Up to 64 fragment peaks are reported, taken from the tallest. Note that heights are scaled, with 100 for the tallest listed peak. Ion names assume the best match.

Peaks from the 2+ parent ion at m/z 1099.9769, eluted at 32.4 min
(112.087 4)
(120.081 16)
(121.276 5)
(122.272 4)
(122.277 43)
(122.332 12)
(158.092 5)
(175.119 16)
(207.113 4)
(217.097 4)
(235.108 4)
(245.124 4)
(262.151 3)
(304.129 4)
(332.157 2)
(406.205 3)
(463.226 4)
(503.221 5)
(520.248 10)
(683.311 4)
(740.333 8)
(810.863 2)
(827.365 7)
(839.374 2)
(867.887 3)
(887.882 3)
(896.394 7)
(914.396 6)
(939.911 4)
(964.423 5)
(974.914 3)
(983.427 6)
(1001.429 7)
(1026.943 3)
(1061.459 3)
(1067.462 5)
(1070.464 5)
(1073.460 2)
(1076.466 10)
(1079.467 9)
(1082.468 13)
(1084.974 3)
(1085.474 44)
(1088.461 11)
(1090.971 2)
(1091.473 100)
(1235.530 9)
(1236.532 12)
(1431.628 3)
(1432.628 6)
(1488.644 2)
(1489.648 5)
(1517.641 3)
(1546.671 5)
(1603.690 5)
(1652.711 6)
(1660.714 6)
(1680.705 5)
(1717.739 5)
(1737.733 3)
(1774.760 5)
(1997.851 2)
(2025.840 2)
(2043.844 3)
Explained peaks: 175.119 = y1 +R, 262.151 = y2 +S, 406.205 = y4 +GS, 463.226 = y5 +G, 520.248 = y6 +G, 683.311 = y7 +Y, 740.333 = y8 +G, 827.365 = y9 +S, 914.396 = y10 +S, 1001.429 = y11 +S, 1088.461 = y12 +S, 1235.530 = y13 +F, 235.108 = b2 +FS, 964.423 = b12, 158.092 = y1-NH3, 245.124 = y2-NH3, 332.157 = y3-NH3, 503.221 = y6-NH3, 896.394 = y10-H2O, 983.427 = y11-H2O, 1431.628 = y15-NH3, 1488.644 = y16-NH3, 217.097 = b2-H2O, 304.129 = b3-H2O, 207.113 = a2, 1090.971 = p-H2O++, 1091.473 = p-NH3++, 112.087 = Imm-R-NH3, 120.081 = Imm-F, 1236.532 = y13 iso1
Possible identities:
* FSSSGGGGGGGRFSSSSGYGGGSSR (0.99)
Chemical formula: C88H131N31O36; Calculated monoisotopic mass: 2197.9373 Da; Explained intensity: 54%; Bonds covered: 13 of 24; Protein match: Keratin, type I cytoskeletal 9 (KRT9, P35527); Protein positions: 35-59; Neutral mass: 2197.939 Da; Order taken from the database: F1-S2, S3-R12, G22-S23

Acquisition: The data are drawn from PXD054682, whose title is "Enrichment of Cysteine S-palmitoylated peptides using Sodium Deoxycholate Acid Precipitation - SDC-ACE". The study covers Acyrthosiphon pisum and Mus musculus. Sample details: material: tissue membrane protein fraction (pooled TMT mix of six tissues); tmt channels: kidney, heart, brain, liver, brown adipose tissue, white adipose tissue (2 replicates each), tissue mixture; extract: SDC-ACE enriched de-palmitoylated peptides; method: TMTpro labelling, high pH RP fractionation, Orbitrap Exploris 480, HCD; fraction: high pH fraction 05. Digestion was done with trypsin. The peptide ions were fragmented by HCD.